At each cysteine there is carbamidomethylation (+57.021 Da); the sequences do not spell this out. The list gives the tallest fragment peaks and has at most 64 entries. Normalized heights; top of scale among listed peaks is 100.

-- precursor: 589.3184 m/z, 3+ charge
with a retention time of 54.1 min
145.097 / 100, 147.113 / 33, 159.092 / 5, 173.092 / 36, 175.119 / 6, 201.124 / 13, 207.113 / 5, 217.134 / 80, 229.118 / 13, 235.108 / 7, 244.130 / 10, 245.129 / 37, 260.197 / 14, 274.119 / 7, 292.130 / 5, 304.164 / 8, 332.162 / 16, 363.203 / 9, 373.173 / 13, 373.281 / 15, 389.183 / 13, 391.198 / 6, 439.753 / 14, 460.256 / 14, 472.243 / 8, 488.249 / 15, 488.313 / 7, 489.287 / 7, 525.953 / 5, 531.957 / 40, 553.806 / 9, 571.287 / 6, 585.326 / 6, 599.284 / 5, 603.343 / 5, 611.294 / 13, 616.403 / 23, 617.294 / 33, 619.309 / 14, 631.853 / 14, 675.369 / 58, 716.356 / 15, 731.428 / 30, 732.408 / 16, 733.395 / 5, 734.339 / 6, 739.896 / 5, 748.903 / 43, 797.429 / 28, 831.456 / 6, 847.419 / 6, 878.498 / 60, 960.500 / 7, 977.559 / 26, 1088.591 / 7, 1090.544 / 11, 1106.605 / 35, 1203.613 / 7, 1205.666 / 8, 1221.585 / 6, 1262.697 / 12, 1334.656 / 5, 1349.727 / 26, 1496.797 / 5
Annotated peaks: 147.113 -> y1 +K, 260.197 -> y2 +L, 373.281 -> y3 +L, 488.313 -> y4 +D, 616.403 -> y5 +K, 731.428 -> y6 +N(+0.98), 878.498 -> y7 +F, 439.753 -> y7++, 977.559 -> y8 +V, 489.287 -> y8++, 1106.605 -> y9 +E, 553.806 -> y9++, 1205.666 -> y10 +V, 603.343 -> y10++, 1262.697 -> y11 +G, 631.853 -> y11++, 1349.727 -> y12 +S, 675.369 -> y12++, 1496.797 -> y13 +F, 748.903 -> y13++, 797.429 -> y14++ +P, 531.957 -> y14+++, 173.092 -> b2 +TA, 1088.591 -> y9-H2O, 739.896 -> y13-H2O++, 145.097 -> a2, 201.124 -> VE-CO internal, 207.113 -> FS-CO internal, 217.134 -> PF-CO internal, 229.118 -> VE internal, 235.108 -> FS internal, 244.130 -> N(+0.98)K internal, 245.129 -> PF internal, 274.119 -> FSG-H2O internal, 292.130 -> FSG internal, 332.162 -> PFS internal, 373.173 -> SGVE internal, 389.183 -> PFSG internal, 391.198 -> FN(+0.98)K internal, 472.243 -> N(+0.98)KDL internal, 488.249 -> PFSGV internal, 617.294 -> PFSGVE internal
Leading candidate: TAPFSGVEVFN(+0.98)KDLLK
ID confidence: 0.99
PTMs: deamidation on N11; Precursor error: +2.0 ppm; Bond coverage: 14 of 15; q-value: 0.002; Measured neutral mass: 1764.933 Da

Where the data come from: Enzyme: trypsin. Acquisition was done on Orbitrap Fusion Lumos.